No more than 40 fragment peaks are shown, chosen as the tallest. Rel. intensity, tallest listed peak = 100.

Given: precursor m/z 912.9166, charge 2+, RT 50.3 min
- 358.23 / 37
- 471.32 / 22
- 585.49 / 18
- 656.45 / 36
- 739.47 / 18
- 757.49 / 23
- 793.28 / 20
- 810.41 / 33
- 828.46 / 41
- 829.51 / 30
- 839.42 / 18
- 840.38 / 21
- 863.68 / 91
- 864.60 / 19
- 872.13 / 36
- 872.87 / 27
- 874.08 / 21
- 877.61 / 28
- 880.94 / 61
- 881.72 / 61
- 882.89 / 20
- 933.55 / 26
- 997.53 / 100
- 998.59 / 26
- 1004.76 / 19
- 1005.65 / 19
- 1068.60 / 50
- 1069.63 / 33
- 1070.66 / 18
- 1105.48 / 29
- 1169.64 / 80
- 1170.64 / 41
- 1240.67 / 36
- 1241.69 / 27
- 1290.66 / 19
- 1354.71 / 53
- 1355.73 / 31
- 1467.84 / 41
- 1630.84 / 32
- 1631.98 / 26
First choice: GHYLNATAGTC[+71.0371]EEM[+15.9949]IK [very low] or GHYLNATAGTC[+71.0371]EEM[+15.9949]LK [very low]
These differ only by I and L, which have the same mass.
Assigned peaks, taking the likeliest candidate: 997.53: y8, 1169.64: y10, 1354.71: y12, 1068.60: y9, 828.46: b8, 1467.84: y13, 1170.64: y10 13C, 358.23: b3, 1240.67: y11, 656.45: b6, 1069.63: y9 13C, 810.41: b8-H2O, 1630.84: y14, 1355.73: y12 13C, 1241.69: y11 13C, 998.59: y8 13C, 1631.98: y14 13C, 757.49: b7, 471.32: b4, 585.49: b5 or y10++, 839.42: y6, 739.47: b7-H2O

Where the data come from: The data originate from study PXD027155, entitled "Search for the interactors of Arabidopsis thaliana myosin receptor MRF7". The biological material was derived from Arabidopsis thaliana. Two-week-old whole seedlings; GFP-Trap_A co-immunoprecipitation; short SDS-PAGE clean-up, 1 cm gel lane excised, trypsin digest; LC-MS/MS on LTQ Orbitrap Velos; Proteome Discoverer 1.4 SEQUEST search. Sample details: strain: Col-0; material: whole seedlings; genotype: wild type; treatment: GFP-Trap pull-down; time: 2 weeks; medium: half-strength MS agar; extract: GFP-Trap co-immunoprecipitate, in-gel trypsin digest. The proteins underwent trypsin digestion. Acquisition: CID on LTQ Orbitrap Velos. Fragments were measured at unit resolution, so match them within 0.5 m/z.